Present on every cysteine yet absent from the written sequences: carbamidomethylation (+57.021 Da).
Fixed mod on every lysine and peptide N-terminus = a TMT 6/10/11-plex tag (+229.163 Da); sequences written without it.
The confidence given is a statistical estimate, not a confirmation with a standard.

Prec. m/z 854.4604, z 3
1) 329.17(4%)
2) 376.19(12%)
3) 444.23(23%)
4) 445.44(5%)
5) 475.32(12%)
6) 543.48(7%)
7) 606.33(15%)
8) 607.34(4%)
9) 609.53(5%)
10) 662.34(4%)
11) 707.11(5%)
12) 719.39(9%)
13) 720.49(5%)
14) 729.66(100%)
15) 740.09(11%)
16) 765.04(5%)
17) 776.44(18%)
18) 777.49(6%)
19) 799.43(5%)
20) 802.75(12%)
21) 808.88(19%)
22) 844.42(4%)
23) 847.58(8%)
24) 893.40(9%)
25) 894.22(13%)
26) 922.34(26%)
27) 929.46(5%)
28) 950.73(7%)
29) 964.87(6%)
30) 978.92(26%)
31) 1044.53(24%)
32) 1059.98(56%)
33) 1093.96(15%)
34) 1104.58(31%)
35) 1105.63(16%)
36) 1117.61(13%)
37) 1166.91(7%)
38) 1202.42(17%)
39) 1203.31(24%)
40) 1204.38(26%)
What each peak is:
376.19 → y1
475.32 → y2
606.33 → y3
719.39 → y4
776.44 → y5
847.58 → y6
1104.58 → y9
950.73 → y16 2+
1059.98 → y18 2+
329.17 → b1
444.23 → b2
662.34 → b4
929.46 → b7
543.48 → b8 2+
729.66 → b11 2+
765.04 → b12 2+
808.88 → b13 2+
893.40 → b15 2+
978.92 → b17 2+
1093.96 → b19 2+
922.34 → y15 2+ or b16 2+
607.34 → y3 isotope
720.49 → y4 isotope
777.49 → y5 isotope
1105.63 → y9 isotope
Call: VDSMGPIRCPDASVAGLMVK [very strong]
Mass error: +0.5 ppm
Bond coverage: 14 of 19
From protein: Chorismate synthase ARO2 (ARO2, P28777)
Location: 184-203
Observed mass: 2560.359 Da
Order taken from the database: S3-M4, G5-I7, C9-D11

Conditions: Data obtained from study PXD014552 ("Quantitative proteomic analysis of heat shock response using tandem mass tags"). The sample under study is from Saccharomyces cerevisiae. Recorded for this sample: run type: fraction series; method: TMT 2-plex, multinotch SPS-MS3, Orbitrap Fusion; fraction: super-fraction 10. Fragments were measured at unit resolution, so match them within 0.5 m/z.